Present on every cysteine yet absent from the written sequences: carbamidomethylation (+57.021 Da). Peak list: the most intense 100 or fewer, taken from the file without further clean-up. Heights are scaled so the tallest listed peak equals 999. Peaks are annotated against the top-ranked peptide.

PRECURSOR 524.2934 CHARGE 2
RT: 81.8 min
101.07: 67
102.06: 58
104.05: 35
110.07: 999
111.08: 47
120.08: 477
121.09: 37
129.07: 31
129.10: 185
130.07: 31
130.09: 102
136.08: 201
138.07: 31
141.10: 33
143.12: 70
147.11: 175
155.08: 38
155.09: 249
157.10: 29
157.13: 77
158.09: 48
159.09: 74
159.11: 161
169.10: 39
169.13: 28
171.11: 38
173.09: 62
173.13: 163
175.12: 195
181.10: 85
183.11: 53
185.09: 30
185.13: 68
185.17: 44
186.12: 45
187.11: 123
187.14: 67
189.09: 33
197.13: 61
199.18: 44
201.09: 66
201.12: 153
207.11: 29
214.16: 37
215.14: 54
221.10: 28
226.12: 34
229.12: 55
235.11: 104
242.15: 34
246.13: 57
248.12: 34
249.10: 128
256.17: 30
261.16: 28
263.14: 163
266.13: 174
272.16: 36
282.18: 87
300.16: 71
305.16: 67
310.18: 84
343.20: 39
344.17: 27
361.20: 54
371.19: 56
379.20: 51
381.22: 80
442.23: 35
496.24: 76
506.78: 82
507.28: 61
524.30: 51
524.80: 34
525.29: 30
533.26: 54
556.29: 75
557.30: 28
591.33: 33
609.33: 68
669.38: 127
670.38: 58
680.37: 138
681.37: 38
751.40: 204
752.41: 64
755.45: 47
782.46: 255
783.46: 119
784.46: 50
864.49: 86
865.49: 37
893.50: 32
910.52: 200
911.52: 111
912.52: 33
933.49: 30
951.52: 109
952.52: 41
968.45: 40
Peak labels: 175.12 = y1 +R; 556.29 = y4 +SFF; 669.38 = y5 +L; 782.46 = y6 +I; 910.52 = y7 +Q; 266.13 = b2 +HQ; 158.09 = y1-NH3; 305.16 = y2-NH3; 248.12 = b2-H2O; 249.10 = b2-NH3; 361.20 = b3-H2O; 524.30 = precursor²⁺; 101.07 = immonium Q; 110.07 = immonium H; 120.08 = immonium F; 111.08 = immonium H M+1; 121.09 = immonium F M+1; 524.80 = precursor²⁺ M+1; 525.29 = precursor²⁺ M+2; 557.30 = y4 M+1; 670.38 = y5 M+1; 783.46 = y6 M+1; 911.52 = y7 M+1; 912.52 = y7 M+2
Call: HQILSFFR
Estimated confidence: secure
Mods: none
Chemical formula: C50H74N14O11
Monoisotopic mass: 1046.5661 Da
Mass error: +5.8 ppm
Matched intensity: 39%
Backbone bonds with an ion: 5 of 7
Protein: Phospholipid/glycerol acyltransferase domain-containing protein (CAALFM_C209070CA, A0A1D8PIC6)
Protein's organism: Candida albicans
Precursor neutral mass: 1046.572 Da
Order not shown by the fragments: S5-F7

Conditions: Sample origin: Candida albicans. Experimental condition: material: isolated mitochondria; extract: FASP trypsin digest. Peptides were generated by digestion with trypsin. The fragmentation method was HCD, and the measurements were made on LTQ Orbitrap Elite.